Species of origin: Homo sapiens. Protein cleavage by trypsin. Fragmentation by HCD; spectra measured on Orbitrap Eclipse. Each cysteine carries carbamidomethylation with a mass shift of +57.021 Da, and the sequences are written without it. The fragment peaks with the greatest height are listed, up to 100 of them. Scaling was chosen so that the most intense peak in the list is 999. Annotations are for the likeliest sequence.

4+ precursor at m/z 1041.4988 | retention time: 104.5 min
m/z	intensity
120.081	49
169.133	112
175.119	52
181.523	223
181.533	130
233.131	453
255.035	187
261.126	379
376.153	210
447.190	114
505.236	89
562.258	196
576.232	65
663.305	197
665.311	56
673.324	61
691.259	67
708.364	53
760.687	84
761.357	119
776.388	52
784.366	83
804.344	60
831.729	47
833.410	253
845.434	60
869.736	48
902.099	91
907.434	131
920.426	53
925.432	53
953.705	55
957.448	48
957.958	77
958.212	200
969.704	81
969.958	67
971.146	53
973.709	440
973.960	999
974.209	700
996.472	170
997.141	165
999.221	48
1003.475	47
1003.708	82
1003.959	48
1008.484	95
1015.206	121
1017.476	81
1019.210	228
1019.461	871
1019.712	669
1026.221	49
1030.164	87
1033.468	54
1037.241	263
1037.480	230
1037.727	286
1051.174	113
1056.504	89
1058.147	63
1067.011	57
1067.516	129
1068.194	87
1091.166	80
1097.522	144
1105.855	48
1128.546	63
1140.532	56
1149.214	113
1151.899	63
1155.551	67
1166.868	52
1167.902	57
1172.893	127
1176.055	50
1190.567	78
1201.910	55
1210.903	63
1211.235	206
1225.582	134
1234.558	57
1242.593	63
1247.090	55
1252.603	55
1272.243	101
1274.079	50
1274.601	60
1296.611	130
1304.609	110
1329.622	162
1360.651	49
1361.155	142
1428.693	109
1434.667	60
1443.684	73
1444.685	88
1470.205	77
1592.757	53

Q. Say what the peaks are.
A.
| m/z | ion |
|---|---|
| 175.119 | y1 |
| 505.236 | y4 |
| 562.258 | y5 |
| 663.305 | y6 |
| 776.388 | y7 |
| 833.410 | y8 |
| 996.472 | y9 |
| 1097.522 | y10 |
| 1225.582 | y11 |
| 1296.611 | y12 |
| 1443.684 | y13 |
| 1329.622 | y24²⁺ |
| 1017.476 | b17²⁺ |
| 1067.011 | b18²⁺ |
| 1140.532 | b19²⁺ |
| 760.687 | b19³⁺ |
| 1176.055 | b20²⁺ |
| 784.366 | b20³⁺ |
| 1247.090 | b22²⁺ |
| 831.729 | b22³⁺ |
| 869.736 | b23³⁺ |
| 1360.651 | b24²⁺ |
| 907.434 | b24³⁺ |
| 1056.504 | b28³⁺ |
| 1252.603 | y23-NH3²⁺ |
| 1008.484 | b17-H2O²⁺ |
| 1037.241 | p-NH3⁴⁺ |
| 120.081 | imm F |
| 1067.516 | b18²⁺+i |
| 1361.155 | b24²⁺+i |
| 1444.685 | y13+i |

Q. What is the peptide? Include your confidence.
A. CPHPLTFDVNNPLHLDYVM[Oxidation]AAANLFAQTYGLTGSQDR
Probability: 0.99

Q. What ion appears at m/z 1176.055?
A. At m/z 1176.055 the ion is b20²⁺, which denotes the first 20 residues (CPHPLTFDVNNPLHLDYVMA), charge 2+.

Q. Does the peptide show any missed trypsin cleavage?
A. No.